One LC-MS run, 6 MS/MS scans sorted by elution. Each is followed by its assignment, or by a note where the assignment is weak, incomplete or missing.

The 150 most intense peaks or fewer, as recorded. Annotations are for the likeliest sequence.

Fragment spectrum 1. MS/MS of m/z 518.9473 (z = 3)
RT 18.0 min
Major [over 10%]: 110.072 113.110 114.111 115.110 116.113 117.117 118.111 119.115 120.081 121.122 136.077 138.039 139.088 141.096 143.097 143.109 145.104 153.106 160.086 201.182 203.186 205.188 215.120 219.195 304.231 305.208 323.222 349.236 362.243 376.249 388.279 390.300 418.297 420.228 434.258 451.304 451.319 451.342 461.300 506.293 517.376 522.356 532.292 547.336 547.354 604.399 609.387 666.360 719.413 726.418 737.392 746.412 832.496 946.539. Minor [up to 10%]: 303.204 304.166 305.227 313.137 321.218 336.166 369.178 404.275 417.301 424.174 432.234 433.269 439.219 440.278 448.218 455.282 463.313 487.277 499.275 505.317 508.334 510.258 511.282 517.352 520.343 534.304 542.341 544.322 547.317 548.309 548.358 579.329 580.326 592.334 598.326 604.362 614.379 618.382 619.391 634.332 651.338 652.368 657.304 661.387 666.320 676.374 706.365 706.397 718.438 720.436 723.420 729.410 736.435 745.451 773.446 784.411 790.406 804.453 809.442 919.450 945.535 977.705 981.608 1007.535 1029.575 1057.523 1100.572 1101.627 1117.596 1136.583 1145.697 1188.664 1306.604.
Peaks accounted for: 439.219 y3, 510.258 y4, 666.360 y6, 737.392 y7, 1007.535 y10, 1136.583 y11, 418.297 b1, 547.336 b2, 618.382 b3, 746.412 b4, 945.535 b7, 790.406 y8-H2O, 919.450 y9-NH3, 729.410 b4-NH3, 390.300 a1, 718.438 a4, 136.077 Imm-Y, 305.208 cleaved tag, 113.110 reporter ion, 114.111 reporter ion, 115.110 reporter ion, 116.113 reporter ion, 117.117 reporter ion, 118.111 reporter ion, 119.115 reporter ion, 121.122 reporter ion, 619.391 b3 13C, 946.539 b7 13C
Proposed sequence: (+304.21)-LEAQAAGVATYR at M+1
Match confidence: fairly high

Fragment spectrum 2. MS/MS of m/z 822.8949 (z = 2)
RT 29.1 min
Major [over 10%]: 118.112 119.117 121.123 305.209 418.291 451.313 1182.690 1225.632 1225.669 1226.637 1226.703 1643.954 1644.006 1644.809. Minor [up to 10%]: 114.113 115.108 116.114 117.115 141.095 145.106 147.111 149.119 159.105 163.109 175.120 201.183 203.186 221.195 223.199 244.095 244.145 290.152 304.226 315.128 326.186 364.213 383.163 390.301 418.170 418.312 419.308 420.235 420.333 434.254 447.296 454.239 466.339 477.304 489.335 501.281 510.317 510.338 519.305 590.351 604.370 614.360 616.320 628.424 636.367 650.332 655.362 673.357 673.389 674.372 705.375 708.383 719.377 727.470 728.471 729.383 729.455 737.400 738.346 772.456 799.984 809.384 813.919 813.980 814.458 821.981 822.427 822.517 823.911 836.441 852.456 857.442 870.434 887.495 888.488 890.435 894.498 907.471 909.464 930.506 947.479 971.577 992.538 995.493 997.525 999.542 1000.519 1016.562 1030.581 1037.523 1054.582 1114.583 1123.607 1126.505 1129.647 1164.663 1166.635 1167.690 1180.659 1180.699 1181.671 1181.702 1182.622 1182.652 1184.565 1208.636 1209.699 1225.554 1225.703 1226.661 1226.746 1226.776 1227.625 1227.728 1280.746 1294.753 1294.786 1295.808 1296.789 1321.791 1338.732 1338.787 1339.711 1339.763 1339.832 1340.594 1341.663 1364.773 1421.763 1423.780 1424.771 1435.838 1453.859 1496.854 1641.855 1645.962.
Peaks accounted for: 175.120 y1, 290.152 y2, 738.346 y6, 809.384 y7, 995.493 y9, 1126.505 y10, 1225.554 y11, 420.235 b1, 519.305 b2, 650.332 b3, 737.400 b4, 836.441 b5, 907.471 b6, 1054.582 b7, 890.435 y8-H2O, 501.281 b2-H2O, 719.377 b4-H2O, 1123.607 b8-H2O, 813.919 p-H2O 2+, 1644.809 p, 305.209 cleaved tag, 114.113 reporter ion, 115.108 reporter ion, 116.114 reporter ion, 117.115 reporter ion, 118.112 reporter ion, 119.117 reporter ion, 121.123 reporter ion
Proposed sequence: (+304.21)-DVMSVAFSVDN(+0.98)R
Match confidence: medium

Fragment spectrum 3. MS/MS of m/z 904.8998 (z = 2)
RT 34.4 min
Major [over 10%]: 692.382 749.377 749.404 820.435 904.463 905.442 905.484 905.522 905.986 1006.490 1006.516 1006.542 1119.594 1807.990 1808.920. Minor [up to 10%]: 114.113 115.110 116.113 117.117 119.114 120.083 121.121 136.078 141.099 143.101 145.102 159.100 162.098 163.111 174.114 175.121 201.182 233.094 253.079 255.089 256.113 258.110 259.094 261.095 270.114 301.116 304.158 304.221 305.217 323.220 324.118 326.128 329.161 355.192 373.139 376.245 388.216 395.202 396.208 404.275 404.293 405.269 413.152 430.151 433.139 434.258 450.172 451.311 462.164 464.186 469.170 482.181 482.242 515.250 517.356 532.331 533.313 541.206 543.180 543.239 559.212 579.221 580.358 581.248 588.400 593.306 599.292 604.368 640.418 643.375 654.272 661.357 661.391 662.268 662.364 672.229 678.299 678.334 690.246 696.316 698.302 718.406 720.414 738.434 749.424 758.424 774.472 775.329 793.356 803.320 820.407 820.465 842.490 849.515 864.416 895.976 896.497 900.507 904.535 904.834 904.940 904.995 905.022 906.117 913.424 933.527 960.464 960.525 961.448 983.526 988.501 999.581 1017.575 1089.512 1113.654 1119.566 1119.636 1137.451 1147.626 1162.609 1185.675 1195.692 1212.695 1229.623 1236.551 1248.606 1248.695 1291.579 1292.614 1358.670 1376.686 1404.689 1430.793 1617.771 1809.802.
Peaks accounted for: 175.121 y1, 395.202 y3, 482.242 y4, 692.382 y6, 749.404 y7, 820.435 y8, 1006.516 y9, 1119.594 y10, 1248.606 y11, 1376.686 y12, 261.095 b2, 433.139 b4, 690.246 b6, 803.320 b7, 988.501 y9-H2O, 1358.670 y12-H2O, 543.180 b5-H2O, 672.229 b6-H2O, 233.094 a2, 775.329 a7, 301.116 internal-GDQ, 373.139 internal-DQE, 136.078 Imm-Y, 114.113 reporter ion, 115.110 reporter ion, 116.113 reporter ion, 117.117 reporter ion, 119.114 reporter ion, 121.121 reporter ion
Proposed sequence: MEGDQEIWAGPLSGYR
Match confidence: high

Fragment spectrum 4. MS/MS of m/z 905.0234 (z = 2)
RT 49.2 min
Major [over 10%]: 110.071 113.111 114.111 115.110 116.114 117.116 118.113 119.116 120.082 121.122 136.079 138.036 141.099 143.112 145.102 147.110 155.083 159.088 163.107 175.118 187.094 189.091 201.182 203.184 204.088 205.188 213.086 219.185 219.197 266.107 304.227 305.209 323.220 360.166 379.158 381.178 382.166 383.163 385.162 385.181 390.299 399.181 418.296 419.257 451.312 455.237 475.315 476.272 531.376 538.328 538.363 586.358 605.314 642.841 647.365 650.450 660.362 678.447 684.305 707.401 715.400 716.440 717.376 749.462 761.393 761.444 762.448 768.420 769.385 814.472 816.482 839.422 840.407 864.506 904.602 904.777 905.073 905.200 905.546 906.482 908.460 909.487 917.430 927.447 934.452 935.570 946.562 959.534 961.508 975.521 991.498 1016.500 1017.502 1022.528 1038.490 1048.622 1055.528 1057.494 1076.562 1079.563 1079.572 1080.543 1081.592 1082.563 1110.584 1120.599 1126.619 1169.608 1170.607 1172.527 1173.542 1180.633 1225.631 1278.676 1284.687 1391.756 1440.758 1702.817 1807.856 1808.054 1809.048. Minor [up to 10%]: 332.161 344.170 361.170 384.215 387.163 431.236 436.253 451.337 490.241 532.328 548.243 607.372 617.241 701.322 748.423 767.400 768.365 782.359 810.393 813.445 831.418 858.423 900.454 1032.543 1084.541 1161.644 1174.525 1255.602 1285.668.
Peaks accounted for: 451.312 y1, 761.444 y3, 1278.676 y8, 1391.756 y9, 418.296 b1, 531.376 b2, 678.447 b3, 749.462 b4, 864.506 b5, 935.570 b6, 1048.622 b7, 390.299 a1, 650.450 a3, 1809.048 p, 305.209 cleaved tag, 113.111 reporter ion, 114.111 reporter ion, 115.110 reporter ion, 116.114 reporter ion, 117.116 reporter ion, 118.113 reporter ion, 119.116 reporter ion, 121.122 reporter ion, 762.448 y3 13C
Proposed sequence: (+304.21)-LIFAN(+0.98)AIYFK(+304.21)
Match confidence: fairly high

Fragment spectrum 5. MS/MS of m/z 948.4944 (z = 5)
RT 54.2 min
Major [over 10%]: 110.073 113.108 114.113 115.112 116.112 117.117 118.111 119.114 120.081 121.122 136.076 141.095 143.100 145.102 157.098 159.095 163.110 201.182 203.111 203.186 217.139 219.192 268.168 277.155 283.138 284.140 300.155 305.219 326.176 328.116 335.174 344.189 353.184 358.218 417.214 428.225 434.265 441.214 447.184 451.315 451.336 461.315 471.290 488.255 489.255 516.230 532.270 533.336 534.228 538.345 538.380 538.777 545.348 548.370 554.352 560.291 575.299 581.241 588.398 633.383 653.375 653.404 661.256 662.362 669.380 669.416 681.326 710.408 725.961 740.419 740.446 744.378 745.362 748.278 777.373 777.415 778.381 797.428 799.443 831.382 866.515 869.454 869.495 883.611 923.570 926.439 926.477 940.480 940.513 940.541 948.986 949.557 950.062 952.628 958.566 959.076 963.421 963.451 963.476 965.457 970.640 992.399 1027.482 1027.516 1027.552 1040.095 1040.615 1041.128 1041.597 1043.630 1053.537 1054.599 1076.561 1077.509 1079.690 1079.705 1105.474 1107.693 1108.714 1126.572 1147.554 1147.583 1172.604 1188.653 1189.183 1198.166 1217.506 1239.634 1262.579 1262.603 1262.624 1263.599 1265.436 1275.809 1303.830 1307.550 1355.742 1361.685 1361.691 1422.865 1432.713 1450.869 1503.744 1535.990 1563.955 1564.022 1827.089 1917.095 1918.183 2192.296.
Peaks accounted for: 451.315 y1, 538.345 y2, 653.375 y3, 710.408 y4, 797.428 y5, 926.477 y6, 1027.516 y7, 1126.572 y8, 1239.634 y9, 1172.604 y19 2+, 461.315 b1, 883.611 b5, 970.640 b6, 1107.693 b7, 554.352 b7 2+, 1303.830 b9, 1450.869 b10, 725.961 b10 2+, 1563.955 b11, 958.566 b15 2+, 1040.095 b16 2+, 2192.296 b17, 869.495 b21 3+, 952.628 b6-H2O, 545.348 b7-H2O 2+, 1827.089 b14-H2O, 1188.653 b19-H2O 2+, 1189.183 b19-NH3 2+, 1079.705 a7, 1275.809 a9, 1535.990 a11, 328.116 internal-PDD, 353.184 internal-PPSA, 358.218 internal-FLP, 447.184 internal-DSPF, 471.290 internal-PFIL, 532.270 internal-PSAYI, 110.073 Imm-H, 136.076 Imm-Y, 113.108 reporter ion, 114.113 reporter ion, 115.112 reporter ion, 116.112 reporter ion, 117.117 reporter ion, 118.111 reporter ion, 119.114 reporter ion, 121.122 reporter ion, 959.076 b15 2+ 13C, 1108.714 b7 13C
Proposed sequence: (+304.21)-RVPILSHPVFLPPSAYIDSPDDFADSPFILVTESGN(+0.98)SK(+304.21) at M+1
Match confidence: fairly high

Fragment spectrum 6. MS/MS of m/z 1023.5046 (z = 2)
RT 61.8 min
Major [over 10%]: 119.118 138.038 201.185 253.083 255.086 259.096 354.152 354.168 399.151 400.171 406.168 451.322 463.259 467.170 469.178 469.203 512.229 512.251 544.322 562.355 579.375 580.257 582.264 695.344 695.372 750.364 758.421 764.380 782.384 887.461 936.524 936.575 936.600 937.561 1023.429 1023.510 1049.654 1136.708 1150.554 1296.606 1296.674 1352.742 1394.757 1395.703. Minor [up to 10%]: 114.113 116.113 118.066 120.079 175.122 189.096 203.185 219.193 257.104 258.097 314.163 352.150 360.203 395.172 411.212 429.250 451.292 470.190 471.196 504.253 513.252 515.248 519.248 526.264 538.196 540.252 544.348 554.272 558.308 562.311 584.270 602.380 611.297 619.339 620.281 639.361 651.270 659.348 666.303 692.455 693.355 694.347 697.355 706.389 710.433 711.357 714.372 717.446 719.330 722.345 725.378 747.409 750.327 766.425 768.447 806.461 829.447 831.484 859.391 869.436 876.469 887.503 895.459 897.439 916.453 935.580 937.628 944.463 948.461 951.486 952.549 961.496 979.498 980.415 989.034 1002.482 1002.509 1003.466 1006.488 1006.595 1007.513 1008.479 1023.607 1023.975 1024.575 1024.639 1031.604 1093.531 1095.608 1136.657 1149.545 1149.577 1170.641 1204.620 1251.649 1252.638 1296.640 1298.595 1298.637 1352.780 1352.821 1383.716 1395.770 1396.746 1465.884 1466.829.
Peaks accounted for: 175.122 y1, 360.203 y4, 544.322 y6, 659.348 y7, 758.421 y8, 887.461 y9, 1002.482 y10, 1149.545 y11, 1296.606 y12, 1395.703 y13, 869.436 y9-H2O, 114.113 reporter ion, 116.113 reporter ion, 119.118 reporter ion, 1150.554 y11 13C
Proposed sequence: (+304.21)-AC(+57.02)IVFFDEVDAIGGAR at M+2
Match confidence: fairly high

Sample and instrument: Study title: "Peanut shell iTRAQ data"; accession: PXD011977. The sample originates from Arachis hypogaea. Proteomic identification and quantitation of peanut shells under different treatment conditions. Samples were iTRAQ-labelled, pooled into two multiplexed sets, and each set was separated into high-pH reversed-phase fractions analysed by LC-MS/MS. Sample details: run type: fraction series; material: shell; extract: high-pH reversed-phase peptide fraction; itraq channels: mixed treatment conditions. Digestion: trypsin. Instrument for these spectra: TripleTOF 5600.